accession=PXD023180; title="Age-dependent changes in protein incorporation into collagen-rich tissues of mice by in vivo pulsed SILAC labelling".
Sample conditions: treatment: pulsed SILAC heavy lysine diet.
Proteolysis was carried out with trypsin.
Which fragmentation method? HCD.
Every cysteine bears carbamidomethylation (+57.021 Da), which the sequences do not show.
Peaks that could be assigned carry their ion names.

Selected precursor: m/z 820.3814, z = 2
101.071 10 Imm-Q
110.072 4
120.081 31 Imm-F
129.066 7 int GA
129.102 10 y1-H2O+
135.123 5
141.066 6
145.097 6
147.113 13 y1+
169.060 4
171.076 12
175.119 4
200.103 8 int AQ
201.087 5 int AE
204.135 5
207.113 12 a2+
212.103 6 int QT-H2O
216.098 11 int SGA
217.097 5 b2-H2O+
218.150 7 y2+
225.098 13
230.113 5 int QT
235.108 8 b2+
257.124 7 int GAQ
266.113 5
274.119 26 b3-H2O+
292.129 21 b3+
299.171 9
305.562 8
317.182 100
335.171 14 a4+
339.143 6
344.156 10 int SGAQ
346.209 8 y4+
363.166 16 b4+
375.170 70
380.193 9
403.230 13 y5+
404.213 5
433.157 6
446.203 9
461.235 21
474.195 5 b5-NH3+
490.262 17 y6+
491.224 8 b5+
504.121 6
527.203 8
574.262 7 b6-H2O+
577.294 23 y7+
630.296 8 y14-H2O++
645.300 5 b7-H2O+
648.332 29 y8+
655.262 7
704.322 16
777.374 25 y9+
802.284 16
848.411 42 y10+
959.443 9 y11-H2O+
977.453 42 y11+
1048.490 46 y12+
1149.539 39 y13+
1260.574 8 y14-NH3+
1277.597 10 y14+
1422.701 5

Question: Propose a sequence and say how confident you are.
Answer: FSGAQTAEAEASSGGAAK
Probability correct: 99%
Other candidates: nothing close

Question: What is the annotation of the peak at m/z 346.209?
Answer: The peak at m/z 346.209 belongs to y4+, i.e. the last 4 residues (GAAK), charge 1+.

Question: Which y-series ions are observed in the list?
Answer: y1, y2, y4, y5, y6, y7, y8, y9, y10, y11, y12, y13 and y14.

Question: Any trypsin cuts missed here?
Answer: No, none.

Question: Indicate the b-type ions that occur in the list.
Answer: b2, b3, b4 and b5.